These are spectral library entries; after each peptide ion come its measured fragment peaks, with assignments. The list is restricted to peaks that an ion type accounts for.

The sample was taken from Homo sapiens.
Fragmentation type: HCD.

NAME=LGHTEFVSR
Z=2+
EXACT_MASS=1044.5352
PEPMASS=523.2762
mz	norm. int.	assignment
110.072	69	imm(H)
112.087	3	imm(R-NH3)
120.081	1	imm(F)
158.093	11	y1-NH3
167.093	6	int GH-CO
175.120	26	y1
195.088	27	int GH
221.104	2	int HT-H2O
231.098	3	int TE
239.115	14	int HT
245.125	9	y2-NH3
262.151	6	y2
278.125	4	int GHT-H2O
280.177	2	a3
290.163	12	b3-H2O
296.137	4	int GHT
308.173	17	b3
344.193	3	y3-NH3
361.222	6	y3
378.167	6	int TEF
391.211	2	b4-H2O
409.220	2	b4
429.219	67	y7-H2O²⁺
438.224	19	y7²⁺
457.730	24	y8-H2O²⁺
466.736	7	y8²⁺
491.265	3	y4-NH3
508.290	35	y4
514.271	11	prec-H2O²⁺
520.252	1	b5-H2O
619.319	6	y5-H2O
637.333	44	y5
720.369	15	y6-H2O
738.381	100	y6
766.389	1	b7-H2O
932.457	5	y8
Probability: 99%